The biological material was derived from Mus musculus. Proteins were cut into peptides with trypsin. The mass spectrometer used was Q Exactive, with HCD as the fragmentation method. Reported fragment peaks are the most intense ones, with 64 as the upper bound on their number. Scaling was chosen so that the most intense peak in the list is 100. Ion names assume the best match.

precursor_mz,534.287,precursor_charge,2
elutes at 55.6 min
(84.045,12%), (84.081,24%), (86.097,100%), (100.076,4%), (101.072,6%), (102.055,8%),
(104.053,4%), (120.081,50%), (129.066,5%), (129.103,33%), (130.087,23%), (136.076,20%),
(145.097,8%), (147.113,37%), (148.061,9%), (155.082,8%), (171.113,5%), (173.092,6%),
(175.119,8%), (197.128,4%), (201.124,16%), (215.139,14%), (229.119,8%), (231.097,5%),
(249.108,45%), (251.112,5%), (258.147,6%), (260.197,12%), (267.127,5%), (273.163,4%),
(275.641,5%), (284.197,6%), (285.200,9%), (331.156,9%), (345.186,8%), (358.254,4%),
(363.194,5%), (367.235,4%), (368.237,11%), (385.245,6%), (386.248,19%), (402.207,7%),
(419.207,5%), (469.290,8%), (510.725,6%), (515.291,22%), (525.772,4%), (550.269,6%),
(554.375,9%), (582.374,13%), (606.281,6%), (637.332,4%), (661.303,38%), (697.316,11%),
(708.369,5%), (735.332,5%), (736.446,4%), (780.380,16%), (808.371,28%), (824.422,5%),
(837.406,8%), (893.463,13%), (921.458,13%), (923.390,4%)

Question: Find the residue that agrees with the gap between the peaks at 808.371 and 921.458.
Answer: The spacing of 113.087 matches leucine or isoleucine (L/I), whose residue mass is 113.084.

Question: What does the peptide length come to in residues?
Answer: The peptide has 8 residues.

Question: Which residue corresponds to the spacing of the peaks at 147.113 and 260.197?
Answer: The match is leucine or isoleucine (L/I): gap 113.084, residue mass 113.084.

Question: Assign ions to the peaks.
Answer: 86.097: imm(L/I) | 120.081: imm(F) | 661.303: b5 | 147.113: y1 | 129.103: y1-H2O | 808.371: b6 | 84.081: imm(K-NH3) | 130.087: y1-NH3 | 780.380: a6 | 893.463: a7 | 921.458: b7 | 260.197: y2 | 84.045: imm(Q-NH3) | 331.156: b5^2+ | 101.072: imm(Q) | 267.127: b4^2+ | 419.207: b3 | 525.772: precursor-NH3^2+

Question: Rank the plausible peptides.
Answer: RDFNQFIK, probability 95%